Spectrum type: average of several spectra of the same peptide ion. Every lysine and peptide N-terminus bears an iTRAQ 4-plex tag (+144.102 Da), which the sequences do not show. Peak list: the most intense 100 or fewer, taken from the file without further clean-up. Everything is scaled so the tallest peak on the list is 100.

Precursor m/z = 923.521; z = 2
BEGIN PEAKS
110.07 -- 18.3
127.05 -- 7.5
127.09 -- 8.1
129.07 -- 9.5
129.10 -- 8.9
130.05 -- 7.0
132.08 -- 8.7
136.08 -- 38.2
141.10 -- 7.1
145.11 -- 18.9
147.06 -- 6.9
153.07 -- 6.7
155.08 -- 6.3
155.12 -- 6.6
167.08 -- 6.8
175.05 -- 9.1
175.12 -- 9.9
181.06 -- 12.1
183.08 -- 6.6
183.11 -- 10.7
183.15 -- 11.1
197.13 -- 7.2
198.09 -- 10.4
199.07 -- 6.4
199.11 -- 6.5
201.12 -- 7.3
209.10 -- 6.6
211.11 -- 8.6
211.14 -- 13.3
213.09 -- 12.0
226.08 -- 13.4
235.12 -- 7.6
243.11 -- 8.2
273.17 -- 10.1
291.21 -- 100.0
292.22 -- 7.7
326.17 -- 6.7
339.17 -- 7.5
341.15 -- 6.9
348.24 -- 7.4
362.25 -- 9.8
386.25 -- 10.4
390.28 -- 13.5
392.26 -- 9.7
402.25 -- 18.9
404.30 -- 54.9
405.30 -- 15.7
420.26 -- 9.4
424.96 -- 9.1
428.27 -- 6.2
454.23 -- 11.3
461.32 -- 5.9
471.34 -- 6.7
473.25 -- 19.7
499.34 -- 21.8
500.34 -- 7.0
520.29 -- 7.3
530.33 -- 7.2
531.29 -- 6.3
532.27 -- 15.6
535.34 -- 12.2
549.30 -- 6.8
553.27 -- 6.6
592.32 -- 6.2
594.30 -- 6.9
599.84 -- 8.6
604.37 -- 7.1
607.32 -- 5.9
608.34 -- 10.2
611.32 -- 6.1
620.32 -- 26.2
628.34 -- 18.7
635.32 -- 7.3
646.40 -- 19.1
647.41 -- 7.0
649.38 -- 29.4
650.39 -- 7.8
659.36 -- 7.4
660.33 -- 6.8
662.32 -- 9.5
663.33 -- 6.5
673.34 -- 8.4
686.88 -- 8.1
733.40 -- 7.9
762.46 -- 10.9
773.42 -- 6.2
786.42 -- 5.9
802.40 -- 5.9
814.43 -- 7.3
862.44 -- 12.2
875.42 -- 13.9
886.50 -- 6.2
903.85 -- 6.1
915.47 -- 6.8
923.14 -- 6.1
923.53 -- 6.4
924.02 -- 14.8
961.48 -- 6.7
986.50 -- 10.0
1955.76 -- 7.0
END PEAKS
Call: QLLFLTATWPEQVR (confidence 90%)
Modified residues: only the fixed ones | Stretches of unproven order: L5-T6, Q12-V13
Interpreted peaks: 499.34 [b3], 646.40 [b4], 145.11 [cleaved tag], 402.25 [y3], 628.34 [y5], 386.25 [b2], 273.17 [b1], 986.50 [y8], 175.12 [y1], 814.43 [y6], 500.34 [b3 isotope], 647.41 [b4 isotope], 915.47 [y7], 471.34 [a3], 923.53 [precursor 2+], 531.29 [y4], 592.32 [y10-NH3 2+], 611.32 [y5-NH3]

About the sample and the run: The sample analysed here came from Plasmodium falciparum. The spectra were recorded with HCD fragmentation.